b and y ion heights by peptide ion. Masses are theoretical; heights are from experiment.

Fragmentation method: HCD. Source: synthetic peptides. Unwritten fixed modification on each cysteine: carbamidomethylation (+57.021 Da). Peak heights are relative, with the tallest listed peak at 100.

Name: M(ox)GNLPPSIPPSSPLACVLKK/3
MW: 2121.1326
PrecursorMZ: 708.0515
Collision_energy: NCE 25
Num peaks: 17
147.11 2 y1
205.06 10 b2
319.11 16 b3
432.19 28 b4
464.79 4 y8^2
508.30 2 y9^2
529.24 2 b5
648.87 62 y12^2
713.33 3 b7
797.46 8 y15^2
826.41 15 b8
845.98 100 y16^2
902.52 6 y17^2
928.56 3 y8
959.55 1 y18^2
1199.68 5 y11
1296.73 6 y12

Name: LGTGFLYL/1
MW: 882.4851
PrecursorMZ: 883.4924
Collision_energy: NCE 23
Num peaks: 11
272.16 1 b3
295.17 9 y2
329.18 2 b4
408.25 8 y3
476.25 60 b5
555.32 7 y4
589.33 100 b6
612.34 4 y5
713.39 12 y6
752.40 85 b7
770.41 8 y7

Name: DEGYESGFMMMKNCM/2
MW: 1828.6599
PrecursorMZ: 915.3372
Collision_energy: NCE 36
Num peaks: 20
150.06 4 y1
245.08 64 b2
302.10 100 b3
310.09 25 y2
424.13 15 y3
465.16 11 b4
552.23 52 y4
575.22 2 y9^2
594.20 5 b5
681.24 2 b6
683.27 32 y5
738.26 3 b7
814.31 16 y6
885.33 3 b8
945.35 9 y7
1016.37 2 b9
1092.42 3 y8
1149.44 5 y9
1236.47 6 y10
1365.51 2 y11

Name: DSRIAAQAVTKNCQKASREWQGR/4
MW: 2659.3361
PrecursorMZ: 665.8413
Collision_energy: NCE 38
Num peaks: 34
175.12 41 y1
203.07 4 b2
232.14 7 y2
307.67 9 b6^2
359.17 5 b3
360.20 3 y3
371.70 20 b7^2
407.21 9 b8^2
469.23 4 y11^3
472.25 5 b4
495.25 7 y8^2
507.24 3 y12^3
543.29 16 b5
546.28 13 y4
549.94 8 y13^3
559.30 8 y9^2
583.63 18 y14^3
614.33 46 b6
616.65 5 y15^3
623.33 12 y10^2
628.34 8 b12^2
640.33 6 y16^3
675.32 9 y5
703.34 32 y11^2
730.37 4 y19^3
742.38 45 b7
760.36 100 y12^2
813.42 57 b8
824.41 54 y13^2
874.93 85 y14^2
912.49 16 b9
915.47 5 b17^2
924.47 29 y15^2
959.99 17 y16^2

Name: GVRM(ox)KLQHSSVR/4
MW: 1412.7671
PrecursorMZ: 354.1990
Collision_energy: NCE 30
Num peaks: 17
157.10 8 b2
175.12 33 y1
224.63 5 y4^2
274.19 36 y2
293.16 24 y5^2
313.20 23 b3
322.85 9 b8^3
351.21 14 b6^2
361.22 79 y3
413.73 12 y7^2
413.89 7 b11^3
415.24 5 b7^2
419.90 14 y10^3
448.25 100 y4
483.77 14 b8^2
585.31 32 y5
588.33 6 b5

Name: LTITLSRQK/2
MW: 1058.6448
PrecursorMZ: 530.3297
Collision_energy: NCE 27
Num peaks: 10
215.14 55 b2
366.72 18 y6^2
423.26 91 y7^2
429.27 9 b4
473.79 64 y8^2
518.30 45 y4
631.39 36 y5
732.44 100 y6
845.52 55 y7
946.57 9 y8

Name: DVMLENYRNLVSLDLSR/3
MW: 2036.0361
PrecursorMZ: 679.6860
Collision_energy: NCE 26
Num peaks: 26
175.12 4 y1
215.10 26 b2
346.14 19 b3
375.24 6 y3
395.23 2 y7^2
459.23 6 b4
490.26 11 y4
568.26 9 b9^2
586.84 4 y10^2
588.27 2 b5
603.35 8 y5
624.81 12 b10^2
668.37 7 y11^2
674.34 4 b11^2
690.38 46 y6
725.39 24 y12^2
789.45 18 y7
789.92 64 y13^2
831.91 4 b14^2
846.46 73 y14^2
888.45 9 b15^2
902.53 3 y8
911.98 100 y15^2
1135.52 10 b9
1248.60 6 b10
1347.67 2 b11

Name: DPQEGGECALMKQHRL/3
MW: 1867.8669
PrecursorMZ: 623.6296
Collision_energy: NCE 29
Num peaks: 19
132.10 36 y1
213.09 23 b2
288.20 5 y2
341.15 14 b3
406.73 6 y6^2
425.26 10 y3
470.19 17 b4
498.79 5 y8^2
553.32 18 y4
578.81 16 y9^2
643.33 58 y10^2
671.84 17 y11^2
681.42 16 y5
700.35 100 y12^2
764.87 76 y13^2
812.46 21 y6
828.90 20 y14^2
925.54 6 y7
1285.65 4 y10

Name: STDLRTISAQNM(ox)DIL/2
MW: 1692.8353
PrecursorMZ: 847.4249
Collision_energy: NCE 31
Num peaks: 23
132.10 2 y1
189.09 7 b2
245.19 12 y2
304.11 12 b3
417.20 2 b4
507.25 4 y4
537.28 6 b10^2
573.30 24 b5
594.30 12 b11^2
621.29 6 y5
667.82 23 b12^2
674.35 17 b6
725.34 12 b13^2
749.35 4 y6
781.88 3 b14^2
787.43 100 b7
874.46 53 b8
945.50 61 b9
1073.56 79 b10
1187.60 26 b11
1277.65 4 y11
1334.64 8 b12
1449.66 24 b13

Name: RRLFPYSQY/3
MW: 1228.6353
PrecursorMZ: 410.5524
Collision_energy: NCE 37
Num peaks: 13
157.11 15 b2^2
182.08 96 y1
213.65 15 b3^2
287.18 93 b4^2
313.21 11 b2
335.71 100 b5^2
417.24 68 b6^2
460.76 35 b7^2
524.79 8 b8^2
573.36 12 b4
670.41 15 b5
833.48 9 b6
920.51 3 b7

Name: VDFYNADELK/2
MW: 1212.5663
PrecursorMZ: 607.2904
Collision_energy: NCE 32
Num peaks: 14
147.11 15 y1
215.10 70 b2
260.20 23 y2
362.17 22 b3
389.24 15 y3
426.71 2 y7^2
500.24 4 y8^2
504.27 23 y4
525.23 2 b4
575.30 34 y5
689.35 100 y6
852.41 80 y7
999.48 60 y8
1114.51 48 y9

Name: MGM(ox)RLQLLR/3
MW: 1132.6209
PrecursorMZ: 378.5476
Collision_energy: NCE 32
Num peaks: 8
175.12 100 y1
288.20 28 y2
399.77 22 y6^2
401.29 33 y3
473.29 11 y7^2
501.80 83 y8^2
529.35 28 y4
642.43 39 y5

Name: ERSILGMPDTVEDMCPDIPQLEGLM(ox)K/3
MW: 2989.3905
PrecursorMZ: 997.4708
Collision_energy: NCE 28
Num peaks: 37
147.11 4 y1
286.15 3 b2
294.15 8 y2
373.18 2 b3
407.23 3 y3
464.25 22 y4
466.25 23 y8^2
486.27 9 b4
522.79 3 y9^2
550.77 7 b10^2
593.30 12 y5
599.35 20 b5
628.83 15 y11^2
656.37 7 b6
664.83 3 b12^2
706.38 12 y6
708.85 7 y12^2
722.34 9 b13^2
774.37 2 y13^2
787.41 83 b7
787.86 3 b14^2
834.44 5 y7
867.88 2 b15^2
884.47 2 b8
931.49 100 y8
999.49 15 b9
1044.58 9 y9
1100.54 17 b10
1159.60 5 y10
1199.61 12 b11
1256.66 55 y11
1328.65 11 b12
1416.69 8 y12
1443.68 20 b13
1547.73 3 y13
1574.72 11 b14
1734.75 7 b15